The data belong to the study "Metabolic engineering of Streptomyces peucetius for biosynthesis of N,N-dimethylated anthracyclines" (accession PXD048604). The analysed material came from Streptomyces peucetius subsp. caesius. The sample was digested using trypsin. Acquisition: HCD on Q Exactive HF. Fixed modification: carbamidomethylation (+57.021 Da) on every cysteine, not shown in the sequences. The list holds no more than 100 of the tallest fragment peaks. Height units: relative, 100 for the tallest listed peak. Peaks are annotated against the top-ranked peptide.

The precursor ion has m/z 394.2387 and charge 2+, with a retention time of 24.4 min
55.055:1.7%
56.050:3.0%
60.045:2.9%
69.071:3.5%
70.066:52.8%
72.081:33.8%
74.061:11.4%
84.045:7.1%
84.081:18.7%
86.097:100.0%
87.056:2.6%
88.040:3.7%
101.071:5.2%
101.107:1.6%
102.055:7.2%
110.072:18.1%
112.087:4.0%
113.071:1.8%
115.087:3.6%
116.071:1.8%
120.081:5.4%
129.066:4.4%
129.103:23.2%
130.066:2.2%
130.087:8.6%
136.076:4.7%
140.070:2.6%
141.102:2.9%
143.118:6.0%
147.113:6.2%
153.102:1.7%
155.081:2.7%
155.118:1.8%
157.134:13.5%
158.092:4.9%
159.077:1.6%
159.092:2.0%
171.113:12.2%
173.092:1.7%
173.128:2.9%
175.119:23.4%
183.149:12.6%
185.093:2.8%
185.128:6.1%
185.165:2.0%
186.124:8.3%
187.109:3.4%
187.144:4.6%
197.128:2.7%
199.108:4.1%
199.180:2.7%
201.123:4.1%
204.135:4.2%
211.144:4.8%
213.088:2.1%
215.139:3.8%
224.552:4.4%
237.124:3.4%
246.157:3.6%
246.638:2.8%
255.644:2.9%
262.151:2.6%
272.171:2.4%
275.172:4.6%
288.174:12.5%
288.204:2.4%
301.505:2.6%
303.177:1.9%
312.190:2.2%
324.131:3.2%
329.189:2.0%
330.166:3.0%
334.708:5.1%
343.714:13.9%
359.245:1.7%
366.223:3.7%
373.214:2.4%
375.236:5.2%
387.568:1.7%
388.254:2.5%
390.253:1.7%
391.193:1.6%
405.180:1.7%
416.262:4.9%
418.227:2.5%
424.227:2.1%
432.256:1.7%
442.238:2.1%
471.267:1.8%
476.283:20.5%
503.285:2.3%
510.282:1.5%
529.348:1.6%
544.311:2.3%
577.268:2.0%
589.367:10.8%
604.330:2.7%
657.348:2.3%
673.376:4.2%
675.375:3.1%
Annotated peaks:
  70.07 immonium P
  72.08 immonium V
  74.06 a(1)+
  86.10 immonium L/I
  112.09 immonium R-NH3
  158.09 y(1)-NH3+
  171.11 a(2)+
  173.13 TV-CO internal
  175.12 y(1)+
  183.15 PL-CO internal
  187.14 LT-CO internal
  197.13 LT-H2O internal
  199.11 b(2)+
  201.12 TV internal
  211.14 PL internal
  215.14 LT internal
  312.19 b(3)+
  334.71 y(6)-H2O++
  343.71 y(6)++
  375.24 y(3)+
  476.28 y(4)+
  589.37 y(5)+
Candidate peptides:
#1 TPLTTVR	toss-up, 40%
#2 TPLTSLR	long shot, 20%
Precursor neutral mass: 786.463 Da